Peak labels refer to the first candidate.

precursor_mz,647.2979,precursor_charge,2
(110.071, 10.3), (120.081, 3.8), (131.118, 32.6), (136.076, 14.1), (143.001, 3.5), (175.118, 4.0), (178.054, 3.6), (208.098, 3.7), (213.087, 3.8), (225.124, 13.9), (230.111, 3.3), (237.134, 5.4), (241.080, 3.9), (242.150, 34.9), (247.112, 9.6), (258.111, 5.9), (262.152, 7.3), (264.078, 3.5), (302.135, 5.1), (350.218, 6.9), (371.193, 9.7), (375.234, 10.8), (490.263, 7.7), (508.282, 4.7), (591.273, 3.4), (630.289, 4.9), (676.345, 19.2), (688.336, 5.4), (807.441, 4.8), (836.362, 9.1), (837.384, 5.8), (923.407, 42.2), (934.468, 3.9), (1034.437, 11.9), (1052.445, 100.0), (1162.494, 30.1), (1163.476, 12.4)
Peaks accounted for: y1 = 175.118, b2-NH3 = 225.124, int(QE-CO) = 230.111, b2 = 242.150, int(QE) = 258.111, y2 = 262.152, b3 = 371.193, y3 = 375.234, y4 = 490.263, y5 = 676.345, y6 = 836.362, y7 = 923.407, y8-H2O = 1034.437, y8 = 1052.445, y9-H2O = 1162.494, y9-NH3 = 1163.476
Best candidate: LQESC[+57.0215]WDLSR
Posterior probability: 0.99
Modifications: carbamidomethylation on C5; Matched intensity: 69%; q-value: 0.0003; Source protein: Transcription factor 20 (TCF20, Q9UGU0); Organism: Homo sapiens; Measured neutral mass: 1292.581 Da; Order not shown by the fragments: L1-Q2

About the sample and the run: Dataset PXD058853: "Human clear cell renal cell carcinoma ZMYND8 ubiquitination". The biological source of the sample is Homo sapiens. Sample details: strain: HEK293T; material: cell lysate immunoprecipitate; genotype: overexpression of tagged ZMYND8, ubiquitin and SPOP. The peptides come from proteins digested with trypsin. Analysis was carried out on LTQ Orbitrap Elite. Charge deconvolution was applied to those fragments whose charge was readable.